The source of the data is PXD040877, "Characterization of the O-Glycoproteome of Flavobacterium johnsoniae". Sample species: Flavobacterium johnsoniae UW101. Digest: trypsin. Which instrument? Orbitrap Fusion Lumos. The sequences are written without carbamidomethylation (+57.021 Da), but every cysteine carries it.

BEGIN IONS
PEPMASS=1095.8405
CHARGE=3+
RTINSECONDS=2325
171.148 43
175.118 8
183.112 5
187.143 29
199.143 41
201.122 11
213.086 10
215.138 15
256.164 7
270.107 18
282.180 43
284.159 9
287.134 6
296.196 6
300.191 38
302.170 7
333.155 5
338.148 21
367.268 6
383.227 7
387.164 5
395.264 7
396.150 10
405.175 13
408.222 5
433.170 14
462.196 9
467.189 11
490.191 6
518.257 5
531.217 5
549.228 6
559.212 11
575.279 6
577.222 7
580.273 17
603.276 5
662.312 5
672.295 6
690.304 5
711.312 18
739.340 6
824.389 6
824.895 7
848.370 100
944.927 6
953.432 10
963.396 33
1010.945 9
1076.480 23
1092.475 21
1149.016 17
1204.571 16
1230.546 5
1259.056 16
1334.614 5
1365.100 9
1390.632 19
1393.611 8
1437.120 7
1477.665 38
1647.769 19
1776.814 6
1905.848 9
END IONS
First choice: VVTLSGPDGYIYDEEGISGEKIDHM[Oxidation]LEM[Oxidation]R (prob. 0.99)
PTMs: oxidation on M25 and oxidation on M28
Chemical formula: C141H221N35O51S2
Calculated mass: 3284.5217 Da
Mass error: -6.7 ppm
Explained intensity: 78%
Bond coverage: 21 of 28
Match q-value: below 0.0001
Observed mass: 3284.500 Da
Matched peaks: 848.370 [y6] | 282.180 [b3-H2O] | 171.148 [a2] | 199.143 [b2] | 300.191 [b3] | 1477.665 [y12] | 963.396 [y7] | 187.143 [internal-TL-CO] | 1076.480 [y8] | 1092.475 [y18++] | 1390.632 [y11] | 1647.769 [y14] | 711.312 [y5] | 270.107 [internal-GPD] | 1149.016 [y19++] | 1204.571 [y9] | 1259.056 [y21++] | 215.138 [internal-TL] | 433.170 [internal-PDGY] | 201.122 [internal-VT] | 953.432 [y16++] | 213.086 [internal-PD] | 284.159 [internal-TLS-H2O] | 1010.945 [y17++] | 1905.848 [y16] | 1365.100 [y23++] | 1393.611 [y24++] | 175.118 [y1] | 395.264 [b4-H2O] | 1437.120 [y25++] | 302.170 [internal-TLS] | 824.895 [y14++ isotope] | 1776.814 [y15] | 739.340 [y12++] | 824.389 [y14++] | 944.927 [y16-NH3++] | 1230.546 [y20++] | 183.112 [internal-VT-H2O]